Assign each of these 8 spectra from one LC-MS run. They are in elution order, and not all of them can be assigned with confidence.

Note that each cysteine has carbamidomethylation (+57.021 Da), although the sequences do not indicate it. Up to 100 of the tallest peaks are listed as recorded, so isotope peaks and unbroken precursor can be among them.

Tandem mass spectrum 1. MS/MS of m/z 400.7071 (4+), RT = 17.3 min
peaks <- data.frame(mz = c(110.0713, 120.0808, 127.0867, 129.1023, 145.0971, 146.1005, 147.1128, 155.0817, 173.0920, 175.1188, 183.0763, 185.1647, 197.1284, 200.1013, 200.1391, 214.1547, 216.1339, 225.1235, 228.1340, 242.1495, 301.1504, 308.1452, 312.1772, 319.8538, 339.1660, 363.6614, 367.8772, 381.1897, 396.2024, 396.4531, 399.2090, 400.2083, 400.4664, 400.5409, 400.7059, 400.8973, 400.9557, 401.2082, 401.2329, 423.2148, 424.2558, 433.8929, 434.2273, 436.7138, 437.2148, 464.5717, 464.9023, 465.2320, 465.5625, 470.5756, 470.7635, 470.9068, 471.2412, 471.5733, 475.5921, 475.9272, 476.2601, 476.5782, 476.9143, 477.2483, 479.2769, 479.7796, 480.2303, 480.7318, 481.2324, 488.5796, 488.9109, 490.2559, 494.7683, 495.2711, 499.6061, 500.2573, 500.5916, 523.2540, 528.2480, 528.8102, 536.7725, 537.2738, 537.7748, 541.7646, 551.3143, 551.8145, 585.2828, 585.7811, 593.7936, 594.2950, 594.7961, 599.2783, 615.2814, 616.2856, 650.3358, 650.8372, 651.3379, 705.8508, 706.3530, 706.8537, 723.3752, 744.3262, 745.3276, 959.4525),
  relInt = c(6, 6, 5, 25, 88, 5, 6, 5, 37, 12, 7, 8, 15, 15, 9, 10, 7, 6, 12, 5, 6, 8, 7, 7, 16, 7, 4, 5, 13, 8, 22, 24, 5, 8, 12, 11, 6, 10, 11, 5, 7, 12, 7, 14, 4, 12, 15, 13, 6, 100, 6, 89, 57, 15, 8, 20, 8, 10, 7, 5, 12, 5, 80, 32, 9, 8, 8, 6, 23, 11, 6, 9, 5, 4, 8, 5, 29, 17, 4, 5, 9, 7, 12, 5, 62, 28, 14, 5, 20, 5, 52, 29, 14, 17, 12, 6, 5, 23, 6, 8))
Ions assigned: 175.1188 [y1], 312.1772 [y2], 528.2480 [y4], 615.2814 [y5], 308.1452 [y5++], 744.3262 [y6], 436.7138 [y7++], 959.4525 [y8], 480.2303 [y8++], 536.7725 [y9++], 593.7936 [y10++], 396.2024 [y10+++], 650.3358 [y11++], 433.8929 [y11+++], 476.5782 [y12+++], 500.2573 [y13+++], 173.0920 [b2], 301.1504 [b3], 363.6614 [y6-H2O++], 585.2828 [y10-NH3++], 705.8508 [y12-NH3++], 155.0817 [b2-H2O], 145.0971 [a2], 396.4531 [precursor-NH3++++], 400.7059 [precursor++++], 200.1013 [internal-AQ], 200.1391 [internal-LN-CO], 214.1547 [internal-QL-CO], 216.1339 [internal-SK], 228.1340 [internal-LN], 242.1495 [internal-QL], 110.0713 [Imm-H], 146.1005 [a2 13C], 400.9557 [precursor++++ 13C], 401.2082 [precursor++++ 13C2], 434.2273 [y11+++ 13C], 437.2148 [y7++ 13C], 476.9143 [y12+++ 13C], 477.2483 [y12+++ 13C2], 480.7318 [y8++ 13C], 481.2324 [y8++ 13C2], 500.5916 [y13+++ 13C], 537.2738 [y9++ 13C], 537.7748 [y9++ 13C2], 585.7811 [y10-NH3++ 13C], 594.2950 [y10++ 13C], 594.7961 [y10++ 13C2], 616.2856 [y5 13C], 650.8372 [y11++ 13C], 651.3379 [y11++ 13C2], 706.3530 [y12-NH3++ 13C], 706.8537 [y12-NH3++ 13C2], 745.3276 [y6 13C]
Call: TAQLNISKESESHR 99%

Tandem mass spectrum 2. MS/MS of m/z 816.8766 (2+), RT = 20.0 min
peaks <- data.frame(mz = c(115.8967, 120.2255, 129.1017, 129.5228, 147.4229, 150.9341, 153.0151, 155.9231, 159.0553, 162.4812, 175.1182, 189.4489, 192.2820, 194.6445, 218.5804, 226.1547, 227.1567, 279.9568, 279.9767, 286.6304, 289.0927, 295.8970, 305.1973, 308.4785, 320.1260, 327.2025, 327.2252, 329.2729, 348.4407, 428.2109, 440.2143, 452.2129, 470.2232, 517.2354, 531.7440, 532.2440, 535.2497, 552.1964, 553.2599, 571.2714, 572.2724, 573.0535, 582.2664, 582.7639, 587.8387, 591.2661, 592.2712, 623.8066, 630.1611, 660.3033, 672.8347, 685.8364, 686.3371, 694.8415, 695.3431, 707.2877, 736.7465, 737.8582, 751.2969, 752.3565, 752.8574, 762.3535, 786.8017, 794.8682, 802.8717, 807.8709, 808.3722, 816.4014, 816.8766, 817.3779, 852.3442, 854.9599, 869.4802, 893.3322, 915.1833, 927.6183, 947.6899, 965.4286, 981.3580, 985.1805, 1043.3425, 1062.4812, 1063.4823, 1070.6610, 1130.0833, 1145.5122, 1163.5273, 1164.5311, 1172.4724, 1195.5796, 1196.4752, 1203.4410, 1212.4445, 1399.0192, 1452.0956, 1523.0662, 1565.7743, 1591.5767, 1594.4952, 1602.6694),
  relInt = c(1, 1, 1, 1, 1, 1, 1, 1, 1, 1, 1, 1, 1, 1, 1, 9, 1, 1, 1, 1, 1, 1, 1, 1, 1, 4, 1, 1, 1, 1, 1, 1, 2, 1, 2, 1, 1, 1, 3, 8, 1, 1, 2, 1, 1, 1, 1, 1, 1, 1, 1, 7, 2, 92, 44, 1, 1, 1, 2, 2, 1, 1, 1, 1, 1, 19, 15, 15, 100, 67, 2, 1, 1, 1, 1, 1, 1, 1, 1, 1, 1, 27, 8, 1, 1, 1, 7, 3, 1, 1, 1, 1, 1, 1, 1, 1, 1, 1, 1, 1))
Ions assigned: 175.1182 [y1], 591.2661 [y5], 751.2969 [y6], 852.3442 [y7], 965.4286 [y8], 1062.4812 [y9], 531.7440 [y9++], 1163.5273 [y10], 582.2664 [y10++], 694.8415 [y12++], 752.3565 [y13++], 470.2232 [b4], 571.2714 [b5], 1145.5122 [y10-H2O], 685.8364 [y12-H2O++], 452.2129 [b4-H2O], 553.2599 [b5-H2O], 807.8709 [precursor-H2O++], 816.8766 [precursor++], 226.1547 [internal-PK], 327.2025 [internal-PKT], 227.1567 [internal-PK 13C], 532.2440 [y9++ 13C], 572.2724 [b5 13C], 582.7639 [y10++ 13C], 592.2712 [y5 13C], 686.3371 [y12-H2O++ 13C], 695.3431 [y12++ 13C], 752.8574 [y13++ 13C], 808.3722 [precursor-H2O++ 13C], 817.3779 [precursor++ 13C], 1063.4823 [y9 13C], 1164.5311 [y10 13C]
Call: EDPKTPLTCGCAQR 90%

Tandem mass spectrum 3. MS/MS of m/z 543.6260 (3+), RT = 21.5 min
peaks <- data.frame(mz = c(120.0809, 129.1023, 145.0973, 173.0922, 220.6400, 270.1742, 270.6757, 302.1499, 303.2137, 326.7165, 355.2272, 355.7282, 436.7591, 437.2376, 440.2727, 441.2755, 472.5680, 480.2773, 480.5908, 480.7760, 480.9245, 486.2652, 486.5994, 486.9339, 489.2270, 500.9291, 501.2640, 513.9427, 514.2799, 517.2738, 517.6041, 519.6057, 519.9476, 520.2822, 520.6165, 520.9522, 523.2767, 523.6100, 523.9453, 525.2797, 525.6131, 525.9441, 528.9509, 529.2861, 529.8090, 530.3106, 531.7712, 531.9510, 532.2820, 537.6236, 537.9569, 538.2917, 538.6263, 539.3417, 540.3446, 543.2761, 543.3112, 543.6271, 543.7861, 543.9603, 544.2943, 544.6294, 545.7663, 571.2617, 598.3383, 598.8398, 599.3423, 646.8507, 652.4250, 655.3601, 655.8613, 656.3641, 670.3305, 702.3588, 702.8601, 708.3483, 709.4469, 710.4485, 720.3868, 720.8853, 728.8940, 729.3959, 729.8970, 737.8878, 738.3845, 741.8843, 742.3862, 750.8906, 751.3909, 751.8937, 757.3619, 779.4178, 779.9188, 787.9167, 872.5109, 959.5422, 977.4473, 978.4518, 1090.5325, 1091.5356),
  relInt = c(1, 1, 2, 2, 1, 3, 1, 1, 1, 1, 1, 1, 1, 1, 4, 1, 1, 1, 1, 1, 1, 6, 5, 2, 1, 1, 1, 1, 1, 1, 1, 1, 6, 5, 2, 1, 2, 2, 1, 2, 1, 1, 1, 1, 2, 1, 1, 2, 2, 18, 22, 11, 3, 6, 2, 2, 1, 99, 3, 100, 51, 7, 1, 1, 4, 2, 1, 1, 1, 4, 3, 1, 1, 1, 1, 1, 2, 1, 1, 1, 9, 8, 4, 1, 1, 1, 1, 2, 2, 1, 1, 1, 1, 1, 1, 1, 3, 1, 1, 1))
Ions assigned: 303.2137 [y2], 440.2727 [y3], 220.6400 [y3++], 539.3417 [y4], 270.1742 [y4++], 652.4250 [y5], 326.7165 [y5++], 709.4469 [y6], 355.2272 [y6++], 872.5109 [y7], 436.7591 [y7++], 959.5422 [y8], 480.2773 [y8++], 529.8090 [y9++], 598.3383 [y10++], 655.3601 [y11++], 728.8940 [y12++], 486.2652 [y12+++], 779.4178 [y13++], 519.9476 [y13+++], 173.0922 [b2], 571.2617 [b5], 670.3305 [b6], 757.3619 [b7], 977.4473 [b9], 489.2270 [b9++], 1090.5325 [b10], 545.7663 [b10++], 741.8843 [b13++], 129.1023 [y1-H2O], 646.8507 [y11-NH3++], 720.3868 [y12-NH3++], 302.1499 [b3-H2O], 145.0973 [a2], 537.6236 [precursor-H2O+++], 537.9569 [precursor-NH3+++], 543.6271 [precursor+++], 120.0809 [Imm-F], 270.6757 [y4++ 13C], 355.7282 [y6++ 13C], 441.2755 [y3 13C], 480.7760 [y8++ 13C], 486.5994 [y12+++ 13C], 486.9339 [y12+++ 13C2], 520.2822 [y13+++ 13C], 520.6165 [y13+++ 13C2], 520.9522 [y13+++ 13C3], 530.3106 [y9++ 13C], 538.2917 [precursor-NH3+++ 13C], 538.6263 [precursor-NH3+++ 13C2], 540.3446 [y4 13C], 543.9603 [precursor+++ 13C], 544.2943 [precursor+++ 13C2], 544.6294 [precursor+++ 13C3], 598.8398 [y10++ 13C], 599.3423 [y10++ 13C2], 655.8613 [y11++ 13C], 656.3641 [y11++ 13C2], 710.4485 [y6 13C], 720.8853 [y12-NH3++ 13C], 729.3959 [y12++ 13C], 729.8970 [y12++ 13C2], 742.3862 [b13++ 13C], 779.9188 [y13++ 13C], 978.4518 [b9 13C], 1091.5356 [b10 13C]
Call: ATFNHVSYGIVHRK 99%

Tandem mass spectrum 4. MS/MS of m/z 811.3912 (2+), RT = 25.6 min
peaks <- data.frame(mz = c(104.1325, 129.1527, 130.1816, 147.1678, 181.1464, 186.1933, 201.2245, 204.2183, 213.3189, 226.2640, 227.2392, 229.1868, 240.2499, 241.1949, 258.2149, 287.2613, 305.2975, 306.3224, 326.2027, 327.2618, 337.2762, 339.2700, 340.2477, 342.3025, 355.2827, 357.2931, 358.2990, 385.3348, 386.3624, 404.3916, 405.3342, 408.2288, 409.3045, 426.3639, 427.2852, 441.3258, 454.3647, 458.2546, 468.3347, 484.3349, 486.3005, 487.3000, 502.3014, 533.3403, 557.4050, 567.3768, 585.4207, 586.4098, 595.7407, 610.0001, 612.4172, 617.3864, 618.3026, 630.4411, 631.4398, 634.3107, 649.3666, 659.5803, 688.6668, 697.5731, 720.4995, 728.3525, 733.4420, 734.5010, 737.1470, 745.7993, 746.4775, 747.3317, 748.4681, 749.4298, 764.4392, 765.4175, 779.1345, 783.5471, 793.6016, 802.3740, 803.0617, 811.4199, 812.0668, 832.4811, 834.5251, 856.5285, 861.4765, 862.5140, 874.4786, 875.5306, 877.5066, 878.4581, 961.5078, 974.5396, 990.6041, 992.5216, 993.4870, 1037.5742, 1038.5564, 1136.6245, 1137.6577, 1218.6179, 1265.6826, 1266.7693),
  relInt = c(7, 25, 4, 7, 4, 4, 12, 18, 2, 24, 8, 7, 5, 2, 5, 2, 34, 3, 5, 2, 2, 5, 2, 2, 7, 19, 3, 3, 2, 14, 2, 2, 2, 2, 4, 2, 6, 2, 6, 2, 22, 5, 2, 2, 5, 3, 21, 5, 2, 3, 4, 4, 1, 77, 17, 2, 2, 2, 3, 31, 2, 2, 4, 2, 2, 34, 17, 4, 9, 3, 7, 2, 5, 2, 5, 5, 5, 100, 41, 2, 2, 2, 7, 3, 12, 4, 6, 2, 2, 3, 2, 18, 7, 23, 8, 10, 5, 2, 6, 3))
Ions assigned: 728.3525 [y7-NH3], 802.3740 [precursor-H2O++]
Call: MPKEVYEDPEVTGK 60%; anything else 40%

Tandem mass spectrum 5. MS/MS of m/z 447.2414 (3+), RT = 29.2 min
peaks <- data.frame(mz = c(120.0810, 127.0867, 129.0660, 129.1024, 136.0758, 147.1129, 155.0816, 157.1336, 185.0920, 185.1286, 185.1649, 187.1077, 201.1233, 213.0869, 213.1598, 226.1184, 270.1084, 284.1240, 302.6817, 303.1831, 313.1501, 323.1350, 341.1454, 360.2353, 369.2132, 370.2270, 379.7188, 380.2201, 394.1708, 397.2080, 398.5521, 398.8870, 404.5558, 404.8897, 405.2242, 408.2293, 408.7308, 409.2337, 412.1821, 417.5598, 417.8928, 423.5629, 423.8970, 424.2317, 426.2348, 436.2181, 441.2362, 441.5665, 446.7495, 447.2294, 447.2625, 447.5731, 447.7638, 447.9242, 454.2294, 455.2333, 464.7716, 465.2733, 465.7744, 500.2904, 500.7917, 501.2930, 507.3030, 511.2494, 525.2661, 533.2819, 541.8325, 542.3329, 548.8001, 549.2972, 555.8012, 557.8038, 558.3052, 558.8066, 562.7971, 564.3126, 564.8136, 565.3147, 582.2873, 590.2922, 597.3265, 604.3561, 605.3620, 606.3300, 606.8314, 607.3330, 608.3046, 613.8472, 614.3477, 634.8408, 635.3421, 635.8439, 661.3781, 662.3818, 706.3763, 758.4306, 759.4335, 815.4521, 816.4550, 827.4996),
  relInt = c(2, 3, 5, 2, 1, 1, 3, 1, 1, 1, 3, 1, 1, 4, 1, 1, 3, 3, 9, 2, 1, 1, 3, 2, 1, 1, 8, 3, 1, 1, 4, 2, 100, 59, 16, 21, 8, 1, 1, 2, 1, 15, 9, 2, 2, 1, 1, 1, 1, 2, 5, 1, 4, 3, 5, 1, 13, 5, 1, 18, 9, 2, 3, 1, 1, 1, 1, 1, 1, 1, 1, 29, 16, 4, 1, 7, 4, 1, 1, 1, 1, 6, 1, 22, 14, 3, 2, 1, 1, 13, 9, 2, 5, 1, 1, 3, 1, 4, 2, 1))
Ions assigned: 147.1129 [y1], 360.2353 [y3], 507.3030 [y4], 604.3561 [y5], 302.6817 [y5++], 661.3781 [y6], 758.4306 [y7], 379.7188 [y7++], 815.4521 [y8], 408.2293 [y8++], 464.7716 [y9++], 500.2904 [y10++], 557.8038 [y11++], 606.3300 [y12++], 404.5558 [y12+++], 634.8408 [y13++], 423.5629 [y13+++], 129.0660 [b2], 226.1184 [b3], 341.1454 [b4], 412.1821 [b5], 525.2661 [b6], 582.2873 [b7], 129.1024 [y1-H2O], 548.8001 [y11-H2O++], 597.3265 [y12-H2O++], 323.1350 [b4-H2O], 394.1708 [b5-H2O], 313.1501 [a4], 441.2362 [precursor-H2O+++], 441.5665 [precursor-NH3+++], 127.0867 [internal-GP-CO], 155.0816 [internal-GP], 157.1336 [internal-AL-CO], 185.0920 [internal-PD-CO], 185.1286 [internal-AL], 213.0869 [internal-PD], 270.1084 [internal-GPD], 284.1240 [internal-PDA], 397.2080 [internal-PDAL], 454.2294 [internal-PDALG], 120.0810 [Imm-F], 303.1831 [y5++ 13C], 380.2201 [y7++ 13C], 404.8897 [y12+++ 13C], 405.2242 [y12+++ 13C2], 408.7308 [y8++ 13C], 409.2337 [y8++ 13C2], 423.8970 [y13+++ 13C], 424.2317 [y13+++ 13C2], 455.2333 [internal-PDALG 13C], 465.2733 [y9++ 13C], 465.7744 [y9++ 13C2], 500.7917 [y10++ 13C], 501.2930 [y10++ 13C2], 549.2972 [y11-H2O++ 13C], 558.3052 [y11++ 13C], 558.8066 [y11++ 13C2], 605.3620 [y5 13C], 606.8314 [y12++ 13C], 607.3330 [y12++ 13C2], 635.3421 [y13++ 13C], 635.8439 [y13++ 13C2], 662.3818 [y6 13C], 759.4335 [y7 13C], 816.4550 [y8 13C]
Call: AGPDALGPGPFGRK 99%

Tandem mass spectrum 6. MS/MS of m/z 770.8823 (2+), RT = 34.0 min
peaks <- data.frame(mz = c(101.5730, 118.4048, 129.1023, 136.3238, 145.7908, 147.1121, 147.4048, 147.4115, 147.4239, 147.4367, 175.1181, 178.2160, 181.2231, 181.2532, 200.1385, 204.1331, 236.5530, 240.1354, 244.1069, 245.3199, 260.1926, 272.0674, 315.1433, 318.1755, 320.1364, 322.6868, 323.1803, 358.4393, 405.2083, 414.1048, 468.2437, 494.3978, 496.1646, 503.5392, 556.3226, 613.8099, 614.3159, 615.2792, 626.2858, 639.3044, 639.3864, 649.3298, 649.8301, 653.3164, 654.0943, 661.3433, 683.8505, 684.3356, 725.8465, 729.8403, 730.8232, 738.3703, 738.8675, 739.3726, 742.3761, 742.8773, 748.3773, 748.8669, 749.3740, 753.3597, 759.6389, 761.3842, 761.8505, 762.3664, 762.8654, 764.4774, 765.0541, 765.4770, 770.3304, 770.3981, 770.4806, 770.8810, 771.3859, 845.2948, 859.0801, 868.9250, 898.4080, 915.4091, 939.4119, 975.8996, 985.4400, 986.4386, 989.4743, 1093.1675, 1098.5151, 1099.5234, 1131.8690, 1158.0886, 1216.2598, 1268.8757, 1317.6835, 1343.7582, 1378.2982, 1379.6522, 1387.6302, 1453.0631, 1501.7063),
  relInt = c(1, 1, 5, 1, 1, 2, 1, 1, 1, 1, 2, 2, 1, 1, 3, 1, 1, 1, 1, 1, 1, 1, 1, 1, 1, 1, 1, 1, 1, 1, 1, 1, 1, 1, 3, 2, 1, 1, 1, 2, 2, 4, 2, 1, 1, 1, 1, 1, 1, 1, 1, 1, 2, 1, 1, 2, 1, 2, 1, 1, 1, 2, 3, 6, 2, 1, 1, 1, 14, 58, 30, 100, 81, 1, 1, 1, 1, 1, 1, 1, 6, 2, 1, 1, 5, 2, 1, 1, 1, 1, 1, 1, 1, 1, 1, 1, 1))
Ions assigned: 147.1121 [y1], 204.1331 [y2], 318.1755 [y3], 405.2083 [y4], 653.3164 [y6], 898.4080 [y8], 985.4400 [y9], 1098.5151 [y10], 613.8099 [y11++], 649.3298 [y12++], 742.3761 [y13++], 244.1069 [b2], 315.1433 [b3], 556.3226 [b5], 989.4743 [b9], 129.1023 [y1-H2O], 762.3664 [precursor-NH3++], 770.8810 [precursor++], 614.3159 [y11++ 13C], 649.8301 [y12++ 13C], 762.8654 [precursor-NH3++ 13C], 771.3859 [precursor++ 13C], 986.4386 [y9 13C], 1099.5234 [y10 13C]
Call: GWAKISNMTFSNGK 99%

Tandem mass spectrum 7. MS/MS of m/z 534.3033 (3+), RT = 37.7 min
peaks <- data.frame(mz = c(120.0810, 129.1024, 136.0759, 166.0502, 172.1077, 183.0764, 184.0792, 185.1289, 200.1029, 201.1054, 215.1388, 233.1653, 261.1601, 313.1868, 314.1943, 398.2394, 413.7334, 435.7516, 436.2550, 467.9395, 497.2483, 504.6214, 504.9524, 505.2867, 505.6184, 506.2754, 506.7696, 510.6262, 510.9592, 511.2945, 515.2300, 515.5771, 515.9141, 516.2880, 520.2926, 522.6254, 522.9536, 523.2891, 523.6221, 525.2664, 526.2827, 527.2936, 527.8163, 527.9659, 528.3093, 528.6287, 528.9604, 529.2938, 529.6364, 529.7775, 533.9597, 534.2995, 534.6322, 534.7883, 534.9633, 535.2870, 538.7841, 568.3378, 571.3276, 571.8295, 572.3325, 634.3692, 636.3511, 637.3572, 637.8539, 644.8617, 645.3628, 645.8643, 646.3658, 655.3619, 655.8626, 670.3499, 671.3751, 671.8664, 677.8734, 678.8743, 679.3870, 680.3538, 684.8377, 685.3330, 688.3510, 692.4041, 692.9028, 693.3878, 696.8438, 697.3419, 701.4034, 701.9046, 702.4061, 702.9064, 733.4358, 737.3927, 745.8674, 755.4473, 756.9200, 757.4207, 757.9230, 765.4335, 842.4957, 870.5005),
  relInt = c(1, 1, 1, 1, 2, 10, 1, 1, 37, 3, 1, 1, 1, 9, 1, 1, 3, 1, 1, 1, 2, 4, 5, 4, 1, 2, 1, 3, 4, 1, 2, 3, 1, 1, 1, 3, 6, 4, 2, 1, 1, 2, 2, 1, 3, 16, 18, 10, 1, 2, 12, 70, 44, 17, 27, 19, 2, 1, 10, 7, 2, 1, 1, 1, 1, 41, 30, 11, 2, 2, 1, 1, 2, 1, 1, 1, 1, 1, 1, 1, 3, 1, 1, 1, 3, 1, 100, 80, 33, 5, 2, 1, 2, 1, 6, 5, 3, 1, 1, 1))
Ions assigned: 733.4358 [y6], 870.5005 [y7], 435.7516 [y7++], 527.8163 [y9++], 571.3276 [y10++], 644.8617 [y11++], 701.4034 [y12++], 467.9395 [y12+++], 765.4335 [y13++], 510.6262 [y13+++], 200.1029 [b2], 313.1868 [b3], 129.1024 [y1-H2O], 636.3511 [y11-NH3++], 692.4041 [y12-H2O++], 756.9200 [y13-NH3++], 183.0764 [b2-NH3], 172.1077 [a2], 528.6287 [precursor-NH3+++], 534.2995 [precursor+++], 185.1289 [internal-AL], 233.1653 [internal-LF-CO], 261.1601 [internal-LF], 120.0810 [Imm-F], 136.0759 [Imm-Y], 184.0792 [b2-NH3 13C], 201.1054 [b2 13C], 436.2550 [y7++ 13C], 510.9592 [y13+++ 13C], 511.2945 [y13+++ 13C2], 528.9604 [precursor-NH3+++ 13C], 529.2938 [precursor-NH3+++ 13C2], 534.6322 [precursor+++ 13C], 534.9633 [precursor+++ 13C2], 571.8295 [y10++ 13C], 572.3325 [y10++ 13C2], 645.3628 [y11++ 13C], 645.8643 [y11++ 13C2], 646.3658 [y11++ 13C3], 692.9028 [y12-H2O++ 13C], 701.9046 [y12++ 13C], 702.4061 [y12++ 13C2], 702.9064 [y12++ 13C3], 757.4207 [y13-NH3++ 13C], 757.9230 [y13-NH3++ 13C2]
Call: AQLFSALHGYLRPK 90%

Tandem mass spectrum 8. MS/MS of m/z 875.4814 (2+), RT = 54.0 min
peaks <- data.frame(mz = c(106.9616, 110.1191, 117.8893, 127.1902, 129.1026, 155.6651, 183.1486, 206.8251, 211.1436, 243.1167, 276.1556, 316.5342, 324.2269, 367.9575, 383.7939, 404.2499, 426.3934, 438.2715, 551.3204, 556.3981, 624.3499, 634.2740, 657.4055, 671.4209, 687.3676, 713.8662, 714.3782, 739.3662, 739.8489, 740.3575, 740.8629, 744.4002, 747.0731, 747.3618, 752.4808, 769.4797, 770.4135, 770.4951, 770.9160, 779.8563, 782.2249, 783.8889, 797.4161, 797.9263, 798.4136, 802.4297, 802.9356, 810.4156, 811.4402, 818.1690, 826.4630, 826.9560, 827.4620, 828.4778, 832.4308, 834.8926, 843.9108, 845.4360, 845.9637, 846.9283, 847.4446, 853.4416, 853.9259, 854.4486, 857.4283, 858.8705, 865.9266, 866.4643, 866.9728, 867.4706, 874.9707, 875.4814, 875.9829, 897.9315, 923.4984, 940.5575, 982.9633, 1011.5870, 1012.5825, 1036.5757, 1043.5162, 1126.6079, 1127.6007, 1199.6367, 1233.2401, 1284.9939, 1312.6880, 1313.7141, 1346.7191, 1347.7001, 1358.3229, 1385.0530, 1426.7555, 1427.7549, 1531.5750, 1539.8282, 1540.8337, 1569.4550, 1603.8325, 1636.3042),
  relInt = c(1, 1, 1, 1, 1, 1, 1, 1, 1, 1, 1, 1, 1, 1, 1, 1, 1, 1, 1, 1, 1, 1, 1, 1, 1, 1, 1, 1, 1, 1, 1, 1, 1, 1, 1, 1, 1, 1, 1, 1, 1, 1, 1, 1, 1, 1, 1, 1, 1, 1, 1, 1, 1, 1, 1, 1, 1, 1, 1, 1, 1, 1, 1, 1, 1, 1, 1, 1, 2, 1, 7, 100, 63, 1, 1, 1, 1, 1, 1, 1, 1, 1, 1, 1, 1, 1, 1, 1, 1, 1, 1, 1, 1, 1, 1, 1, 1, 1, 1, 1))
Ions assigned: 276.1556 [y2], 404.2499 [y3], 551.3204 [y4], 714.3782 [y5], 827.4620 [y6], 940.5575 [y7], 1011.5870 [y8], 1126.6079 [y9], 1312.6880 [y10], 1426.7555 [y11], 713.8662 [y11++], 1539.8282 [y12], 770.4135 [y12++], 826.9560 [y13++], 211.1436 [b2], 324.2269 [b3], 438.2715 [b4], 624.3499 [b5], 739.3662 [b6], 810.4156 [b7], 923.4984 [b8], 1036.5757 [b9], 1199.6367 [b10], 1346.7191 [b11], 1603.8325 [b13], 802.4297 [b13++], 129.1026 [y1-H2O], 183.1486 [a2], 866.4643 [precursor-H2O++], 866.9728 [precursor-NH3++], 875.4814 [precursor++], 770.9160 [y12++ 13C], 802.9356 [b13++ 13C], 867.4706 [precursor-NH3++ 13C], 875.9829 [precursor++ 13C], 1012.5825 [y8 13C], 1427.7549 [y11 13C], 1540.8337 [y12 13C]
Call: PLINWDAILYFKEK 99%

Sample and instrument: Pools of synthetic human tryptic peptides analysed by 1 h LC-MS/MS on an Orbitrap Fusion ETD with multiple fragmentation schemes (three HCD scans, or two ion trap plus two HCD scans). Frag. method: HCD. No biological sample was used; the peptides were synthesised.